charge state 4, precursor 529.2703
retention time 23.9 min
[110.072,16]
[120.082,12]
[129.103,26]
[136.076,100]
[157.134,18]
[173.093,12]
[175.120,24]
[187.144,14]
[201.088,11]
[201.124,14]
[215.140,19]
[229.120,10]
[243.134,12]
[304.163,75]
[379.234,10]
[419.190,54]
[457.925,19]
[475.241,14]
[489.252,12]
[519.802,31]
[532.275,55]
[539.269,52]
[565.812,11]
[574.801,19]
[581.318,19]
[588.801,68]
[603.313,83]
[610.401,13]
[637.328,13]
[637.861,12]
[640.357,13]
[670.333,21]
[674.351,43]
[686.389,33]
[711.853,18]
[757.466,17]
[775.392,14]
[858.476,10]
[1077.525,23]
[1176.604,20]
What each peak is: 110.072 imm(H), 136.076 imm(Y), 173.093 int. TA, 175.120 y1, 201.124 int. VE-28, 215.140 a2, 229.120 int. VE, 243.134 b2, 304.163 y2, 419.190 y3, 532.275 y4, 539.269 b9^2+, 588.801 b10^2+, 603.313 y5, 637.328 b5, 670.333 b11^2+, 674.351 y6, 711.853 b12-18^2+, 775.392 y7, 1077.525 b9, 1176.604 b10
Best candidate: LEKEHPDVEVYTAAIDER
Match probability: 99%
Other contenders: -
Elemental formula: C92H144N24O33
Calculated monoisotopic mass: 2113.0328 Da
Protein match: Uracil phosphoribosyltransferase (upp, A0A4P6HPT2)
Position in protein: 169-186

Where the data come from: Sample details: material: cells; genotype: wild type; treatment: electron donor: methanol; dose: 20 mM; medium: sulfate basal medium with cobalt and vitamin B12; time: mid-exponential phase. Protease for the digest: trypsin. Spectra were acquired by HCD fragmentation; the instrument was Orbitrap Exploris 480.